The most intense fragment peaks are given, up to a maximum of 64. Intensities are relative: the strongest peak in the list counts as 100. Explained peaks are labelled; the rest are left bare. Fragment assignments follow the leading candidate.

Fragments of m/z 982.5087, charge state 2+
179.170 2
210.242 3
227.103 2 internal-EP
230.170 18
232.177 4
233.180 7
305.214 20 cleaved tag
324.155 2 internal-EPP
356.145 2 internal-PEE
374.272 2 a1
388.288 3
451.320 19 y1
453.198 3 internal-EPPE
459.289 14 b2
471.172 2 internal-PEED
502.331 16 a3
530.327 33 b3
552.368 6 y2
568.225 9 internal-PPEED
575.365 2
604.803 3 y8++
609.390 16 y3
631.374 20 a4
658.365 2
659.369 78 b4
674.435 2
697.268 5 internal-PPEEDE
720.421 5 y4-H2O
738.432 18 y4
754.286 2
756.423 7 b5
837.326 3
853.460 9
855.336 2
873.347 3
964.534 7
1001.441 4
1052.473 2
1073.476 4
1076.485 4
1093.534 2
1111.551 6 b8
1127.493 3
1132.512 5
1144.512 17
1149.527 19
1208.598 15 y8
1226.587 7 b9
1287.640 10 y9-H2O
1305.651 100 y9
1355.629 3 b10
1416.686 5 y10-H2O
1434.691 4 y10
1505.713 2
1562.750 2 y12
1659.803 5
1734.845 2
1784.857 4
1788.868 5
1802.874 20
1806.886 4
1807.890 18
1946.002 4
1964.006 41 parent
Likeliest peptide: [TMTpro]-PGAEPPEEDEGTK[TMTpro] (99%)
PTMs: a TMTpro tag on the N-terminus and a TMTpro tag on K13
Mass error: -0.2 ppm
Share of listed intensity explained: 71%
Bond coverage: 10 of 12
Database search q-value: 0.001
Protein match: Ryanodine receptor 2 (RYR2, Q92736)
Position in protein: 3647-3659

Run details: Species of origin: Homo sapiens. The proteins had been digested by trypsin. Measurements were performed with Q Exactive HF-X as the instrument. Note that fragments of known charge are reported as if singly charged.